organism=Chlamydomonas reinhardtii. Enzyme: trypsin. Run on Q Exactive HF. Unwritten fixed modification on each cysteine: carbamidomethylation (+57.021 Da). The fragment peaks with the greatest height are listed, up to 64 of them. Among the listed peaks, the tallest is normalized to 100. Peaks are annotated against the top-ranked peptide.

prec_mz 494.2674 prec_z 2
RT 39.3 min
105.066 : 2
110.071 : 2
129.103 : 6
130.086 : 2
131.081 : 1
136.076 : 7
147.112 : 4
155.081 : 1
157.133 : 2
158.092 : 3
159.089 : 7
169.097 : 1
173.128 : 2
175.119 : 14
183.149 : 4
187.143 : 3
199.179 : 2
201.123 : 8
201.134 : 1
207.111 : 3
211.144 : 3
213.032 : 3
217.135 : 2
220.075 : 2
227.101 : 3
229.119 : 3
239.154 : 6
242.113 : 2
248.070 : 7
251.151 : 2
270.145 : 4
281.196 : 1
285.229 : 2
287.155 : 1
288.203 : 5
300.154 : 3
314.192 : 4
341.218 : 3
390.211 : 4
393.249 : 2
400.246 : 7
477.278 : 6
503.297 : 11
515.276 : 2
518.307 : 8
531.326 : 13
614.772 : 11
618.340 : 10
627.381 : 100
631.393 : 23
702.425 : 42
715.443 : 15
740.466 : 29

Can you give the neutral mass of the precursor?
From (m/z − 1.00728) × 2 we get 986.520 Da.

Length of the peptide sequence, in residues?
Number of residues: 8.

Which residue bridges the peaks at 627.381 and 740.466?
Spacing 113.085 -> leucine or isoleucine (L/I), residue mass 113.084.

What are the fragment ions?
y1 175.119 | y2 288.203 | y5 627.381 | y5 2+ 314.192 | y6 740.466 | b2 248.070 | y1-NH3 158.092 | a2 220.075

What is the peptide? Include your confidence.
SCLPELLR [highly likely, 85%]

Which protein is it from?
Uncharacterized protein (CHLRE_12g540400v5, A8IYU6), residues 244 to 251.

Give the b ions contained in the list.
b2.

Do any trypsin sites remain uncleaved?
Zero missed sites.